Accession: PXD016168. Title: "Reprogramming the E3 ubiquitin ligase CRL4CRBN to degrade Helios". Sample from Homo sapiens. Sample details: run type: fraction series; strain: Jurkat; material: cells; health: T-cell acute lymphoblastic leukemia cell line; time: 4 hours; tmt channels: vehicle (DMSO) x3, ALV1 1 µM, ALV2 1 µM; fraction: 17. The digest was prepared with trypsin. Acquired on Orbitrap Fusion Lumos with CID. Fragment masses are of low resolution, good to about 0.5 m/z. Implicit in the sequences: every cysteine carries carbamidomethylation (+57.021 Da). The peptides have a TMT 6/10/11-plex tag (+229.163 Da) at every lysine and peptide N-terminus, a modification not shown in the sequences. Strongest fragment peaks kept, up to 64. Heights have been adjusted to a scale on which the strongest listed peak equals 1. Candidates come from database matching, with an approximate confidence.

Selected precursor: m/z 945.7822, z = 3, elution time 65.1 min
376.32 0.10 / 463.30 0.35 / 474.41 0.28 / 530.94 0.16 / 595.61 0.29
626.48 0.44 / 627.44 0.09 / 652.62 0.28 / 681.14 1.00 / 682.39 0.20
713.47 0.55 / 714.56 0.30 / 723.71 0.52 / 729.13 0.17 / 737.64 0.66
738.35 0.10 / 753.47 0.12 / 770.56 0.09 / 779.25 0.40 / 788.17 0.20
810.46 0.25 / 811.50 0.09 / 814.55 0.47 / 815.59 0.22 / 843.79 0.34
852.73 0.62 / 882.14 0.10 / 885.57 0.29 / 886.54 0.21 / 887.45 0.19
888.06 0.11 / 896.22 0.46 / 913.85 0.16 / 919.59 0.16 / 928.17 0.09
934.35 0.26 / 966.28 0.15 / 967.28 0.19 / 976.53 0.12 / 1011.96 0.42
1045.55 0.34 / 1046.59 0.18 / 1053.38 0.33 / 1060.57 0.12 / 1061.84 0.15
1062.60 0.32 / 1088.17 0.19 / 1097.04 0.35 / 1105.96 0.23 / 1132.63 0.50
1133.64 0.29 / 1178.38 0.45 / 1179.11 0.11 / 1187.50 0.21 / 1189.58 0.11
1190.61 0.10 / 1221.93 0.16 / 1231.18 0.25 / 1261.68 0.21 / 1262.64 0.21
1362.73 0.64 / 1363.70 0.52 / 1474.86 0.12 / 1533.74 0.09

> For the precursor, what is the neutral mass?
With 1.00728 as the proton mass, (m/z − 1.00728) × 3 = 2834.325 Da.

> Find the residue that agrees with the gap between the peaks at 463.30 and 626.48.
A difference of 163.18 is observed; it matches tyrosine (Y), residue mass 163.06.

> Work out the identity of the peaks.
376.32 [y1+ +K], 463.30 [y2+ +S], 626.48 [y3+ +Y], 713.47 [y4+ +S], 814.55 [y5+ +T], 885.57 [y6+ +A], 1045.55 [y7+ +C], 1132.63 [y8+ +S], 1261.68 [y9+ +E], 1362.73 [y10+ +T], 738.35 [y11++ +I], 682.39 [b3+ +CYE], 753.47 [b4+ +A], 810.46 [b5+ +G], 474.41 [b6++ +H], 1060.57 [b7+ +L], 530.94 [b7++], 1189.58 [b8+ +E], 595.61 [b8++], 652.62 [b9++ +N], 681.14 [b10++ +G], 737.64 [b11++ +I], 788.17 [b12++ +T], 852.73 [b13++ +E], 896.22 [b14++ +S], 1105.96 [b18++], 1187.50 [b19++ +Y], 627.44 [y3+ isotope], 714.56 [y4+ isotope], 811.50 [b5+ isotope], 815.59 [y5+ isotope], 886.54 [y6+ isotope], 1046.59 [y7+ isotope], 1133.64 [y8+ isotope], 1190.61 [b8+ isotope], 1262.64 [y9+ isotope], 1363.70 [y10+ isotope]

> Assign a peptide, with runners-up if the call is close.
CYEAGHLENGITESCATSYSK (confidence 99%)

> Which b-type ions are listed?
b3, b4, b5, b6, b7, b8, b9, b10, b11, b12, b13, b14, b18 and b19.

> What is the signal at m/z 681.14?
m/z 681.14 corresponds to b10++, i.e. the first 10 residues (CYEAGHLENG), charge 2+.

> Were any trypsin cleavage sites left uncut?
None present.